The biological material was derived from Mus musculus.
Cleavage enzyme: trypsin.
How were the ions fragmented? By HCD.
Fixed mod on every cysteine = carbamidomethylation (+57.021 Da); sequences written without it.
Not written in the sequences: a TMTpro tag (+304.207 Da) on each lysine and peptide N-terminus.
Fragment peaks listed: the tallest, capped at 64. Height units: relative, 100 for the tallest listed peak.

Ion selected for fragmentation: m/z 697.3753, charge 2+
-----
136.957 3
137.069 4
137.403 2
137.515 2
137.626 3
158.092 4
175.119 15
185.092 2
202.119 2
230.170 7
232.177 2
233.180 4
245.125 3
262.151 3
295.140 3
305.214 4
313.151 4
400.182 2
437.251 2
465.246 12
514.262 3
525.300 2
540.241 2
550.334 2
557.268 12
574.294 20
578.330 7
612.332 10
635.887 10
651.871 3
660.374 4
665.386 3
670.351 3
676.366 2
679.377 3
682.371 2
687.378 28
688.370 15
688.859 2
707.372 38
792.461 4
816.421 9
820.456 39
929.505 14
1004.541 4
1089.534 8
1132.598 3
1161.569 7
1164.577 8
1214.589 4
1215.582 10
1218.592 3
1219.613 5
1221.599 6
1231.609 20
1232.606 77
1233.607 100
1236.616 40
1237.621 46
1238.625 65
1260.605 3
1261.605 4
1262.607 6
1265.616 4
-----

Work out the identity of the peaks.
175.119  y1
262.151  y2
574.294  y5
687.378  y6
816.421  y7
929.505  y8
465.246  b1
578.330  b2
707.372  b3
820.456  b4
1004.541  b6
1132.598  b7
158.092  y1-17
245.125  y2-17
557.268  y5-17
670.351  y6-17
437.251  a1
550.334  a2
679.377  a3
792.461  a4
688.370  precursor-18^2
688.859  precursor-17^2
295.140  internal PSQ-18
313.151  internal PSQ
400.182  internal PSQS
305.214  whole tag

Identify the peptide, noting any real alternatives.
CLELPSQSR
P(correct): 99%